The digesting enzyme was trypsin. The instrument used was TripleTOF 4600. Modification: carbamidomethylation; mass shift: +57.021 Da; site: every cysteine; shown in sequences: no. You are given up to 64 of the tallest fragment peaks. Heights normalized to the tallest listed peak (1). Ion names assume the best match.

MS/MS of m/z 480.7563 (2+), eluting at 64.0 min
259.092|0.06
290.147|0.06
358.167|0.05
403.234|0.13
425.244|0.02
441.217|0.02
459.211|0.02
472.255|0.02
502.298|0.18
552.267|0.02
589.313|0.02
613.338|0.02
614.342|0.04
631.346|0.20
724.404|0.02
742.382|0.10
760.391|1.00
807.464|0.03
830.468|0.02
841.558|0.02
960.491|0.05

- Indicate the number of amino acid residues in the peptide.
  8 residues in total.

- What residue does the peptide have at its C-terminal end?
  Residue: arginine (R).

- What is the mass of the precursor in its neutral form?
  Multiplying (m/z − 1.00728) by 2 gives a neutral mass of 959.498 Da.

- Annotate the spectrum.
    290.147 y(2)
  403.234 y(3)
  502.298 y(4)
  631.346 y(5)
  760.391 y(6)
  459.211 b(4)
  613.338 y(5)-H2O
  742.382 y(6)-H2O
  259.092 int. EE

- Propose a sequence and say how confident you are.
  {"SIEEVIDR": "almost certain"}

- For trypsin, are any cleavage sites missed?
  No missed cleavages.

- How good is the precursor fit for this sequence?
  Error +5.9 ppm vs. calculated m/z 480.7535.